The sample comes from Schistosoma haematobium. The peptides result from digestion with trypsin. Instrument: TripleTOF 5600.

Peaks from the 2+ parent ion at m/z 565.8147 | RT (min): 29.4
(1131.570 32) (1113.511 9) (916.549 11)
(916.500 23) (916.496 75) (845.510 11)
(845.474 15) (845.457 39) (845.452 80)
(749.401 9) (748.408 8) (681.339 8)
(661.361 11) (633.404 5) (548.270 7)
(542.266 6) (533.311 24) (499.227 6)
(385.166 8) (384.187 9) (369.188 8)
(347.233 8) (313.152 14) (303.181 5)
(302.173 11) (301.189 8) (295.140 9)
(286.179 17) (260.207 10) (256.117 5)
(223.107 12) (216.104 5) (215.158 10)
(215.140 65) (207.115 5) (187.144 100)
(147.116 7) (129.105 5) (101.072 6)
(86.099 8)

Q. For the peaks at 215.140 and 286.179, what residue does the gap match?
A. A gap of 71.039 fits alanine (A), residue mass 71.037.

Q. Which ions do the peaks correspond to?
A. 147.12 is y(1) +K | 347.23 is y(3) +SL | 533.31 is y(4) +W | 661.36 is y(5) +Q | 748.41 is y(6) +S | 845.45 is y(7) +P | 916.50 is y(8) +A | 215.14 is b(2) +TL | 286.18 is b(3) +A | 129.11 is y(1)-18 | 187.14 is a(2) | 313.15 is int. PSQ | 86.10 is imm L/I | 101.07 is imm Q

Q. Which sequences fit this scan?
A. TLAPSQWSLK
Confidence in the match: secure, 99%
Also possible: none

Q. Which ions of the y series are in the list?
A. y1, y3, y4, y5, y6, y7 and y8.